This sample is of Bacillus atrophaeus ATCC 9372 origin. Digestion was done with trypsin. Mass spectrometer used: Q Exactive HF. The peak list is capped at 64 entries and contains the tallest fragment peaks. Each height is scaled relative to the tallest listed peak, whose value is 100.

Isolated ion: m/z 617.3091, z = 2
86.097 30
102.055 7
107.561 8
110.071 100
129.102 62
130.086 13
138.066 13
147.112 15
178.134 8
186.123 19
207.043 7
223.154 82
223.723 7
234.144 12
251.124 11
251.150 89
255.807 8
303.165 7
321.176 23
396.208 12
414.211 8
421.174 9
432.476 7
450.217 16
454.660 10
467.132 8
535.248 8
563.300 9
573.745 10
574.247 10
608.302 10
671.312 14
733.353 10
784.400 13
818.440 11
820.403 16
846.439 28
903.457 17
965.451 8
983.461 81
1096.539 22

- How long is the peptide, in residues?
  The peptide has 10 residues.

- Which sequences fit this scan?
  - HLYEQLESSK [0.99]

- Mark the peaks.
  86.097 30 immonium L/I
102.055 7 immonium E
107.561 8 none
110.071 100 immonium H
129.102 62 y1-18
130.086 13 y1-17
138.066 13 none
147.112 15 y1
178.134 8 none
186.123 19 none
207.043 7 none
223.154 82 a2
223.723 7 none
234.144 12 y2
251.124 11 none
251.150 89 b2
255.807 8 none
303.165 7 y3-18
321.176 23 y3
396.208 12 none
414.211 8 b3
421.174 9 none
432.476 7 none
450.217 16 y4
454.660 10 none
467.132 8 none
535.248 8 b9-18(2+)
563.300 9 y5
573.745 10 none
574.247 10 none
608.302 10 precursor-18(2+)
671.312 14 b5
733.353 10 none
784.400 13 b6
818.440 11 none
820.403 16 y7
846.439 28 none
903.457 17 none
965.451 8 y8-18
983.461 81 y8
1096.539 22 y9

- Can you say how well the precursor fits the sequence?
  Referenced to the computed m/z of 617.3091, the error is -0.1 ppm.

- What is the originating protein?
  HTH-type transcriptional regulator (BATR1942_13350, A0ABM5M0A2), residues 144 to 153.

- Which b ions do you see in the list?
  b2, b3, b5 and b6.